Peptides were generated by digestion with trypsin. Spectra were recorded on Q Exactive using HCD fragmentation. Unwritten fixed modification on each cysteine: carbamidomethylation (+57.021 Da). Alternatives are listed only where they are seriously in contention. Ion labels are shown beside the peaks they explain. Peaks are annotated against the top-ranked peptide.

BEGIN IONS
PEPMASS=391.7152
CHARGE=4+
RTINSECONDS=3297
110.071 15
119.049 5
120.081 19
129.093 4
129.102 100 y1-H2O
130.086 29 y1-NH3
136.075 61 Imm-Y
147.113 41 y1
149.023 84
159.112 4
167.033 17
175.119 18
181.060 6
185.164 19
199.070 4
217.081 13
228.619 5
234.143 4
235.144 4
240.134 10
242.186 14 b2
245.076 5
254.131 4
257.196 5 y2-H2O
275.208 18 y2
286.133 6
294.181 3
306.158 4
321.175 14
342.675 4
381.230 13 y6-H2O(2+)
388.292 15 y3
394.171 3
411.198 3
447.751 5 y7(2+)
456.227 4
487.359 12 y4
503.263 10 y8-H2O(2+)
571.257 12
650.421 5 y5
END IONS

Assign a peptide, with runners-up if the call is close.
LKANNEDEYVIKK (very high)

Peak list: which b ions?
b2.

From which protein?
Tubulin-specific chaperone A (TRIADDRAFT_54517, B3RS94, Trichoplax adhaerens), residues 42 to 54.

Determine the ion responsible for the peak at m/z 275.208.
The ion observed at m/z 275.208 is y2. It represents the last 2 residues (KK), charge 1+.